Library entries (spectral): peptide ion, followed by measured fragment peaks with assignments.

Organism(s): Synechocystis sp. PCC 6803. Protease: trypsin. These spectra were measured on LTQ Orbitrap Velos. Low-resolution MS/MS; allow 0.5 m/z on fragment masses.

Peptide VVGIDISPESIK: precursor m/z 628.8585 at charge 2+
199.15 8 b2
229.24 5
256.29 9 b3
270.30 4
286.50 2
331.48 2
340.92 3
341.60 19
342.46 8
347.48 4
369.52 15
371.51 4
385.55 4
399.53 8
413.67 5
441.33 9
466.43 3
470.41 4
475.31 3
484.27 17 b5
485.21 7 b5 isotope
498.31 14
499.25 5
529.61 11
569.27 10
573.31 22 y5
579.45 16 y11²⁺ or b6-H2O
597.30 23 b6
610.23 25
611.25 32
619.86 34 p-H2O²⁺
660.36 51 y6
661.40 17 y6 isotope
666.45 2 b7-H2O
684.13 5
686.23 3
707.52 2
722.16 2
728.50 2
729.47 2
766.16 2
773.44 29 y7
774.51 10 y7 isotope
778.84 3
827.64 3
829.41 2
833.19 3
835.22 12
835.85 4
836.49 4
888.46 100 y8
889.49 36 y8 isotope
890.42 1
910.61 3 b9
911.45 2 b9 isotope
998.46 3
1001.60 4 y9
1002.53 4
1041.50 2 y10-NH3
1058.54 82 y10
1059.57 43 y10 isotope
1092.56 3 b11-H2O
1110.56 4 b11
1111.58 2 b11 isotope
ID confidence: 99%

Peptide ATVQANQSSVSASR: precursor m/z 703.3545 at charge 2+
228.09 6
254.42 5
262.22 12 y2
333.50 15
382.58 6
400.54 9
402.55 4
420.47 73 y4
421.42 16 y4 isotope
436.47 5
453.39 17 b5-H2O
454.34 5
471.40 15 b5
519.38 18 y5
540.32 6
541.32 7
550.30 7
558.69 23
559.32 17
568.00 68 y11²⁺
585.36 9 b6
606.37 39 y6
607.36 9 y6 isotope
608.77 6
617.50 67 y12²⁺
678.16 14
679.33 11
680.45 11
685.44 62
686.36 37
693.42 62 y7
694.61 100 p-H2O²⁺
695.40 13
765.46 4
782.51 4 b8-H2O
783.43 9 b8-NH3
800.50 11 b8
801.47 3 b8 isotope
821.47 26 y8
822.51 11 y8 isotope
887.52 4 b9
918.60 5 y9-NH3
935.50 78 y9
936.49 27 y9 isotope
951.57 8
952.60 6
968.52 27 b10-H2O
969.51 13
986.53 21 b10
987.62 8 b10 isotope
1006.51 61 y10
1007.51 31 y10 isotope
1037.40 3
1055.60 6 b11-H2O
1056.56 6
1073.60 9 b11
1108.64 6
1117.59 6 y11-NH3
1126.57 8 b12-H2O
1127.65 5
1134.57 19 y11
1135.55 11 y11 isotope
1144.62 6 b12
1233.66 5 y12
ID confidence: 99%

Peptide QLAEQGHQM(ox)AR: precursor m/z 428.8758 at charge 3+
196.17 2
197.14 2
201.10 4
224.22 1
225.19 1
228.36 1
268.22 2
296.52 2
316.02 9
319.18 3
341.34 20
348.94 12
358.44 17 y6²⁺
359.06 6
401.88 48
411.46 12
413.61 21
417.17 15
417.89 8
419.65 9
420.49 35
423.05 100 p-H2O³⁺
477.98 4
486.83 14 y8²⁺
487.75 1
513.51 2
521.19 4 y4
522.35 26 y9²⁺
523.13 1
546.87 1
553.20 3 b5-NH3
609.37 1
630.29 6
634.44 11
ID confidence: 99%

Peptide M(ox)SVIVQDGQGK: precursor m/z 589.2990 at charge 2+
215.20 4
225.20 4
232.33 2
235.21 14 b2
270.22 4
306.41 3
333.55 7
334.46 31
335.32 5
352.85 3
353.56 25
354.51 11
389.47 7
419.50 8
424.44 14
425.41 10
434.39 9
447.39 15 b4
467.67 25
468.37 10
475.50 24
504.31 16 y5
521.29 51
522.30 29
557.30 14
570.57 27
571.35 60
572.28 22
579.65 49
580.42 100 p-H2O²⁺
620.32 24
621.37 16
632.29 23 y6
633.33 10 y6 isotope
637.36 35
638.35 39
639.34 12
724.46 3
725.41 4
726.51 3
731.41 50 y7
732.40 14 y7 isotope
734.41 26
735.41 24
736.38 6
788.39 3
789.34 7 b7
790.53 3 b7 isotope
805.43 28
806.43 28
807.57 12
808.49 3
844.46 71 y8
845.48 23 y8 isotope
933.51 10
934.52 14
935.57 4
943.61 10 y9
944.59 7 y9 isotope
974.48 4 b9
1011.73 4
1012.55 5 y10-H2O
1030.53 5 y10
1031.51 2 b10
ID confidence: 99%